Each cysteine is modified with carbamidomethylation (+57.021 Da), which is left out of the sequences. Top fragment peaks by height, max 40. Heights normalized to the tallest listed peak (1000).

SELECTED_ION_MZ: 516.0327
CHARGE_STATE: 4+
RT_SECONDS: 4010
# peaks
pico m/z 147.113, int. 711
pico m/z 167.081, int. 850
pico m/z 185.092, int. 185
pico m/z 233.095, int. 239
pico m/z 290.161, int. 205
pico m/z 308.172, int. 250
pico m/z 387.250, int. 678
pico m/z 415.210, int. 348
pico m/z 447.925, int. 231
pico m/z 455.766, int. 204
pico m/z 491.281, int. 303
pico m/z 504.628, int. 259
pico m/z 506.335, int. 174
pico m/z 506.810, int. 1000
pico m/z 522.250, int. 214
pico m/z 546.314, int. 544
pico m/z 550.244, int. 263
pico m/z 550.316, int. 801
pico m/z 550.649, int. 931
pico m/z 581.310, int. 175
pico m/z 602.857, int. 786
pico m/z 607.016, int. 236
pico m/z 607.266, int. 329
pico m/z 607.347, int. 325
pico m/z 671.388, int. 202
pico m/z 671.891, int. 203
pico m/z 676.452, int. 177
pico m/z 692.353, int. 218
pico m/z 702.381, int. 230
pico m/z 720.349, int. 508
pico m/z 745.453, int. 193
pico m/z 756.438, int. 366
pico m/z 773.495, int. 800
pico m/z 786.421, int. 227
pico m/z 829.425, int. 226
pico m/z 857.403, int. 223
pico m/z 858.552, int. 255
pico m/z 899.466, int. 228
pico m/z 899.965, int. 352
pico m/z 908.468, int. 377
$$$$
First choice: (-17.03)-QMGLHGLHLFRSPLSTGVK 99%
Mods: cyclisation to pyroglutamate on the N-terminus
Chemical formula: C93H149N27O24S
Share of listed intensity explained: 66%
Taxon: Homo sapiens
Measured neutral mass: 2060.102 Da
Order taken from the database: Q1-M2, G3-L4, F10-L14, S15-G17
Peak labels:
147.113: y1
167.081: int SP-H2O
185.092: int SP
308.172: int GLH
447.925: y12+++
491.281: y5
504.628: y14+++
522.250: a5
546.314: y10++
550.244: b5
550.316: y15+++
550.649: y15+++ M+1
602.857: y11++
607.016: y17+++
607.266: b6
607.347: y17+++ M+1
671.388: y12++
671.891: y12++ M+1
692.353: a7
720.349: b7
756.438: y14++
857.403: b8
899.466: b17-H2O++
899.965: b17-H2O++ M+1
908.468: b17++

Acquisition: Source organism: Homo sapiens. Sample conditions: strain: U2OS; treatment: untreated; time: 0 h; extract: His10-SUMO-2 conjugate purification (denaturing). Proteins were proteolysed with trypsin. Spectra were acquired by HCD fragmentation.